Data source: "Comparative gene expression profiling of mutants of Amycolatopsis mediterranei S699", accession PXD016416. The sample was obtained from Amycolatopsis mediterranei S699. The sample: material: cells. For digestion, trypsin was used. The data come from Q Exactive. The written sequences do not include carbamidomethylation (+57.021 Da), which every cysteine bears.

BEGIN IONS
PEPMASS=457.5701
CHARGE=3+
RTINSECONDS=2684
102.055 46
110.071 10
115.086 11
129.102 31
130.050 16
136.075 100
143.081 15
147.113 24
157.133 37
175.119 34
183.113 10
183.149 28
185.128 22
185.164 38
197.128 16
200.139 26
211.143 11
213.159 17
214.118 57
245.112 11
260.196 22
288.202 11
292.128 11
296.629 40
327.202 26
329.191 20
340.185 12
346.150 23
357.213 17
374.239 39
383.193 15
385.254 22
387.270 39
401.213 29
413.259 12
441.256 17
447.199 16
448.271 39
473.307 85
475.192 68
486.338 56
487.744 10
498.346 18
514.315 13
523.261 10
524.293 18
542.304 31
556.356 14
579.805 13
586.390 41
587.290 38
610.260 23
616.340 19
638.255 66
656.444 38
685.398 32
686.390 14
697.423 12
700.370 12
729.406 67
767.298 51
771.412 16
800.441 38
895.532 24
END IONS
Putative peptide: EPHEYEIVNIK
Conf.: 99%
Alternatives: none in contention
Mods: none
Mass error: +0.5 ppm
Intensity explained: 37%
Backbone bonds with an ion: 5 of 10
Identified fragments: 102.06 a1, 110.07 H immonium, 129.10 y1-H2O, 136.08 Y immonium, 147.11 y1, 260.20 y2, 327.20 internal-IVN, 346.15 b3-H2O, 357.21 y3-NH3, 374.24 y3, 473.31 y4, 475.19 b4-H2O, 586.39 y5, 638.26 b5-H2O, 697.42 y6-H2O, 767.30 b6-H2O
Probable second peptide in the scan: RVGGATYQVPIEVKPGR (4+, m/z 457.51): 175.12 y1, 329.19 y3, 441.26 b5, 542.30 b6, 556.36 y5, 685.40 y6, 895.53 y8